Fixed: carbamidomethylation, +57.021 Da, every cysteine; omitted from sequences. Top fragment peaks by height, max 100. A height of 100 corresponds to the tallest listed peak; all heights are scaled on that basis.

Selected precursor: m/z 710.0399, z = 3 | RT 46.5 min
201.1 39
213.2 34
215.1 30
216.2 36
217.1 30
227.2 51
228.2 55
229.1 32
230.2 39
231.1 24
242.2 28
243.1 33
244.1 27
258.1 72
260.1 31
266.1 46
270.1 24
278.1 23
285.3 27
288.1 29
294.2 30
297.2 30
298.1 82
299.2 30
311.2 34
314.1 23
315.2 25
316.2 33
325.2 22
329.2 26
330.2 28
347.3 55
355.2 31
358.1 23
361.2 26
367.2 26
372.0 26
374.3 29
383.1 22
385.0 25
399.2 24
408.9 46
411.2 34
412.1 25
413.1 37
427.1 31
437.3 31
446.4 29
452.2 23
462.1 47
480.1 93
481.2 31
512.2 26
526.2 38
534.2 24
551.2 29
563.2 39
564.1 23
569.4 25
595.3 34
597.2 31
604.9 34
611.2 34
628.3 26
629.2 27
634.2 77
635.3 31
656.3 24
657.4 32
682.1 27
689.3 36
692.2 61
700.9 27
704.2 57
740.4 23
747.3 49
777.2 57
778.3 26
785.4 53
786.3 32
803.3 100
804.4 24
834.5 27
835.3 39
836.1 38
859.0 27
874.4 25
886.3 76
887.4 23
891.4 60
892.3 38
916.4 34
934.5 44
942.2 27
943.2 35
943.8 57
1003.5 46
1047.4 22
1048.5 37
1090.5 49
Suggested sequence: HQTIPGISGFSSLNDQVSLK
Estimated probability: 0.50
Could also be: HQTIPGISGFSSLNDQVSIK, probability 0.50
The sequence fits with Ile and with Leu.
Measured neutral mass: 2127.098 Da
Labelled peaks under the best match:
803.3 y7+
480.1 b4+
634.2 b6+
891.4 b9+ or b17++
704.2 parent-H2O+++
347.3 y3+
747.3 b7+
1090.5 y10+
1003.5 y9+
266.1 b2+
563.2 b11++
689.3 y6+
916.4 y8+
260.1 y2+
481.2 b4+ iso1
635.3 b6+ iso1
374.3 b7++
446.4 y4+ or b9++
242.2 y2-H2O+
834.5 b8+
367.2 b3+
329.2 y3-H2O+
874.4 b9-NH3+
804.4 y7+ iso1
452.2 a4+

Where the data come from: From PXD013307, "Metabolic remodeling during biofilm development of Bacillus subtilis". The origin of the sample is Bacillus subtilis subsp. subtilis NCIB 3610 = ATCC 6051 = DSM 10. Experimental condition: strain: NCIB 3610; material: pellicle biofilm cells; time: 32 h. The digestion used trypsin. The technique used to fragment the peptides was HCD. The fragment scans are low resolution (about ±0.5 m/z).